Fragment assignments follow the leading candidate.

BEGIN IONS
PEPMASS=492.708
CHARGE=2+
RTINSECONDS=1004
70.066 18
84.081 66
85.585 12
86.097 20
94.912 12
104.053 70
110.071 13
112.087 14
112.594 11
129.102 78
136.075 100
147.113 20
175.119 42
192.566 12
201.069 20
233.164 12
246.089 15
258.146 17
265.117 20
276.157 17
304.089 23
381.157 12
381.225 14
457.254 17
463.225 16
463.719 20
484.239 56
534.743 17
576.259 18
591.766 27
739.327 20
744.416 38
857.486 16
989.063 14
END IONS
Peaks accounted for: y(1) = 147.11, y(2) = 276.16, y(5) = 576.26, y(6) = 739.33, b(2) = 246.09, y(1)-H2O = 129.10, y(2)-H2O = 258.15, a(3) = 381.16, immonium K-NH3 = 84.08, immonium M = 104.05, immonium Y = 136.08
Interpretation: MNYNADEK
Assignment confidence: high, 98%
Other possibilities: nothing close
Mods: none
Formula: C40H61N11O16S
Matched intensity: 48%
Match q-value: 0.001
Neutral mass: 983.401 Da

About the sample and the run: The sample derives from Maribacter sp. MAR_2009_72. Digested with trypsin. Note that the data were acquired on Q Exactive HF with HCD fragmentation.